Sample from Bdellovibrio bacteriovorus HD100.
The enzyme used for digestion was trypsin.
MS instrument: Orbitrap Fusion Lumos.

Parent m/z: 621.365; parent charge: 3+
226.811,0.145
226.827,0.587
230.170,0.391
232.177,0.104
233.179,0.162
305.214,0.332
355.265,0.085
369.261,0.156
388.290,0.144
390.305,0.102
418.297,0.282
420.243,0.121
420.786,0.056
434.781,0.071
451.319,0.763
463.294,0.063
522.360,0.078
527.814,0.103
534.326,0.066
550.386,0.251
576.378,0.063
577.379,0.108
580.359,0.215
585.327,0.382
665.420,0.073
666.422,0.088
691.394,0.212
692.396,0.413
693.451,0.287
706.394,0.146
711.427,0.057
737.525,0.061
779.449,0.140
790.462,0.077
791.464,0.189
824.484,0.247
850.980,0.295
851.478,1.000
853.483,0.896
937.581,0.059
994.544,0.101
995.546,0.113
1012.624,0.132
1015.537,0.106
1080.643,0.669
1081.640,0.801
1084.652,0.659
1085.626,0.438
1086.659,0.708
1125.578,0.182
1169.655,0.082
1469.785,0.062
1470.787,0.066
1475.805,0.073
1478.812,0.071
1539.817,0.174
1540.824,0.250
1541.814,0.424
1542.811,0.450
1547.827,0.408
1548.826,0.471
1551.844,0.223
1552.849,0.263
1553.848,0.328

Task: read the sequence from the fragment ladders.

The precursor m/z of 621.365 at charge 3+ translates to a neutral mass of 1861.073 Da.

The y ladder begins at 19.018 (water plus a proton) and is read from the C-terminus:
y1 451.319: +432.301 = K(+304.21)
y2 580.359: +129.040 = E
y3 693.451: +113.092 = L/I
y(n) 994.544: +301.093 = a mass that would fit D + W
y(n) 1125.578: +131.034 = M
From the end of the y ladder to the whole peptide (MH+): 736.50 = K(+304.21) with the terminal +304.21

b-ion series, N-terminus onward, starting at 1.007 (a proton):
b1 737.525: +736.518 = K(+304.21) with the terminal +304.21
b(n) 1169.655: +432.130 = a gap (residues unknown)
Difference between MH+ less water and the last b ion: 674.41 = a gap (residues unknown)

So far the sequence reads [TMTpro]-K[TMTpro]M(301.093 Da)LEK[TMTpro], with masses in place of the unread parts. Read L as L or I.

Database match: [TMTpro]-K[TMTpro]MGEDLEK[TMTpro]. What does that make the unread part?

301.093: GED, 301.091 by calculation
The whole peptide comes to 1861.080 Da, against 1861.073 measured.

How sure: 0.99
Interpreted peaks: y(1) = 451.32, y(2) = 580.36, y(3) = 693.45, y(6) = 994.54, y(7) = 1125.58, b(1) = 737.53, b(1) 2+ = 369.26, b(2) 2+ = 434.78, b(3) 2+ = 463.29, b(4) 2+ = 527.81, b(5) = 1169.66, b(5) 2+ = 585.33, b(7) 2+ = 706.39, y(4)-H2O = 790.46, tag ion = 305.21, y(6) M+1 = 995.55